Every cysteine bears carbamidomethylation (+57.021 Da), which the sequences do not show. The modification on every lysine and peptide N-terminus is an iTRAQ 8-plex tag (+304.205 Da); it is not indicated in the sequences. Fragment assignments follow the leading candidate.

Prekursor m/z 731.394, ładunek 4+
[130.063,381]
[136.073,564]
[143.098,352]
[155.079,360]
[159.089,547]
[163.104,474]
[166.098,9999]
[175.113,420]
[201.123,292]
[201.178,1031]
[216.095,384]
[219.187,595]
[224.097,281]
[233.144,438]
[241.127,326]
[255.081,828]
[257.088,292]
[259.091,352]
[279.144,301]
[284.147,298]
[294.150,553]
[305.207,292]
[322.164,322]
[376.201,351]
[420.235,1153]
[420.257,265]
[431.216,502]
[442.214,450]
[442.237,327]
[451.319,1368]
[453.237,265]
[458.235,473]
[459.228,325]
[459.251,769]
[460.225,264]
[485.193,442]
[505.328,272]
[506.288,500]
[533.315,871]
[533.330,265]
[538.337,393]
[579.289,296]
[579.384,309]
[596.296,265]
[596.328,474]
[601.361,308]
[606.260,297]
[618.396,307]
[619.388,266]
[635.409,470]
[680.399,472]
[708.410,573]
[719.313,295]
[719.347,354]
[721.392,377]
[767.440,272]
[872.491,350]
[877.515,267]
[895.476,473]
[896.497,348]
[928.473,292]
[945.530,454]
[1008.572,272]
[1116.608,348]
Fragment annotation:
  451.319 y1 +K
  579.384 y2 +Q
  708.410 y3 +E
  420.235 b1 +D
  533.330 b2 +L
  680.399 b3 +F
  895.476 b5 +SQ
  1008.572 b6 +I
  505.328 a2
Top hit: DLFSQISSQLLSDSLLYEQK
Match confidence: 90%
Modifications: only the fixed ones | Chemical formula: C117[13C]14H212N30[15N]2O42 | Theoretical neutral mass: 2921.5847 Da | Cleavages seen: 8 of 19 | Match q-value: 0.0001 | Measured neutral mass: 2921.547 Da

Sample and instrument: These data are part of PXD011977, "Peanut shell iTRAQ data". In terms of species, the sample is from Arachis hypogaea. Sample conditions: run type: fraction series; material: shell; extract: high-pH reversed-phase peptide fraction; itraq channels: mixed treatment conditions. Proteolysis was carried out with trypsin. Data were collected on TripleTOF 5600.